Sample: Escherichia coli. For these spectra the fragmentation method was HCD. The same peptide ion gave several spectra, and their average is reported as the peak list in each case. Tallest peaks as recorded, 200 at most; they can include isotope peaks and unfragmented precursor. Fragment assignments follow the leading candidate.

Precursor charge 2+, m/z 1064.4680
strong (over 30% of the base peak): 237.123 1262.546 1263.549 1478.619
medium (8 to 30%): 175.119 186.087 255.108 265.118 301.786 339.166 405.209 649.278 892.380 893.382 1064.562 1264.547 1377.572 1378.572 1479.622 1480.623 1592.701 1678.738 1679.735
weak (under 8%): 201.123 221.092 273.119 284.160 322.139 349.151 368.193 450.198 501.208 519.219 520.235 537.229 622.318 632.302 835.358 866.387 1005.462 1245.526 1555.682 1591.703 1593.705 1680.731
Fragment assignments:
- y1, 175.119
- y3, 405.209
- y4, 520.235
- y5, 649.278
- y6, 835.358
- y7, 892.380
- y8, 1005.462
- y10, 1262.546
- y11, 1377.572
- y12, 1478.619
- y13, 1591.703
- y14, 1678.738
- b2, 265.118
- b3, 322.139
- b4, 450.198
- b5, 537.229
- b8, 866.387
- y10-NH3, 1245.526
- b5-H2O, 519.219
- b6-H2O, 632.302
- a2, 237.123
- int(GQ), 186.087
- int(SI), 201.123
- int(YG), 221.092
- int(GQS-H2O), 255.108
- int(GQS), 273.119
- int(YGQ), 349.151
- y7 isotope, 893.382
- y10 isotope, 1263.549
- y10 2nd isotope, 1264.547
- y11 isotope, 1378.572
- y12 isotope, 1479.622
- y12 2nd isotope, 1480.623
- y13 isotope, 1592.701
- y13 2nd isotope, 1593.705
- y14 isotope, 1679.735
- y14 2nd isotope, 1680.731
Match: TYGQSITDPC[Carbamidomethyl]LGWEDTER, 99%
Modified residues: carbamidomethylation on C10
Chemical formula: C90H134N24O34S
Monoisotopic mass: 2126.9215 Da
Share of listed intensity explained: 87%
Bond coverage: 14 of 17
Protein match: Phospho-2-dehydro-3-deoxyheptonate aldolase, Trp-sensitive (aroH, P00887)
Residues: 318-335
Organism: Escherichia coli